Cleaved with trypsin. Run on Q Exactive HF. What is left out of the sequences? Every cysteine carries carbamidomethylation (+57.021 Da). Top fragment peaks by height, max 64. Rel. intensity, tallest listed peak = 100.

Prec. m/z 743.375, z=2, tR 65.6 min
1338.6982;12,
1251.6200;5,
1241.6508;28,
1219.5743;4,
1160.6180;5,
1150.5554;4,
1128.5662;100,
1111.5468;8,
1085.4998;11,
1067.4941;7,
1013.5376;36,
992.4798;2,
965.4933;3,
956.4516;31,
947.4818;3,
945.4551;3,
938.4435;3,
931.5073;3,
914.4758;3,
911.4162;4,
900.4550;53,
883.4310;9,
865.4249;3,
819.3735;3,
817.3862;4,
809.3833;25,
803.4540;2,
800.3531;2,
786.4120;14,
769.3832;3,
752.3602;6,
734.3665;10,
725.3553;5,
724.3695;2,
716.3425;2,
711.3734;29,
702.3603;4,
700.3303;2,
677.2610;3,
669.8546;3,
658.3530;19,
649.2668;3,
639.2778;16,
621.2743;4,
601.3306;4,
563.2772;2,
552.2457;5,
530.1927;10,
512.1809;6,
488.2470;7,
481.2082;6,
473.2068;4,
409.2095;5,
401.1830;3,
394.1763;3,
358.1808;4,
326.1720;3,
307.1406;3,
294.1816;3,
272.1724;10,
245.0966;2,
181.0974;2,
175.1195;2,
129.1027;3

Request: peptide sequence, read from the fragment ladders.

Charge 2+ and m/z 743.375 put the neutral mass of the precursor at 1484.735 Da.

y series, C-terminal end first, starting from the mass of water plus a proton (19.018):
y1 175.1195: +156.1017 = R
y2 272.1724: +97.0529 = P
y4 488.2470: +216.0746 = possibly D + T, or E + S (order not shown)
y5 601.3306: +113.0836 = L/I
y6 658.3530: +57.0224 = G
y7 786.4120: +128.0590 = Q
y8 900.4550: +114.0430 = N
y9 1013.5376: +113.0826 = L/I
y10 1128.5662: +115.0286 = D
y11 1241.6508: +113.0846 = L/I
y12 1338.6982: +97.0474 = P
Gap between the last y ion and the whole peptide (MH+): 147.04 = M(+15.99)

b ladder, read from the N-terminal end, beginning with a proton (1.007):
b2 245.0966: +244.0893 = possibly D + E, or M(+15.99) + P (order not shown)
b3 358.1808: +113.0842 = L/I
b4 473.2068: +115.0260 = D
b6 700.3303: +227.1235 = possibly A + R, or L/I + N, or Q + V (order not shown)

Combined: M[Oxidation]PLDLNQGL<216.0746>PR. These steps give only the mass of each gap. Each L may be isoleucine.

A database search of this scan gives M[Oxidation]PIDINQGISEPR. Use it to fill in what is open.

The gap of 216.0746 is SE, calculated 216.075.
Its calculated mass is 1484.729 Da, and the precursor gives 1484.735.

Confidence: 0.99
Marked peaks:
175.1195  y1
181.0974  b2-64
245.0966  b2
272.1724  y2
294.1816  b3-64
326.1720  PID internal
358.1808  b3
409.2095  b4-64
473.2068  b4
488.2470  y4
601.3306  y5
658.3530  y6
669.8546  y12^2
700.3303  b6
711.3734  parent-64^2
734.3665  parent-18^2
769.3832  y7-17
786.4120  y7
883.4310  y8-17
900.4550  y8
1013.5376  y9
1111.5468  y10-17
1128.5662  y10
1241.6508  y11
1338.6982  y12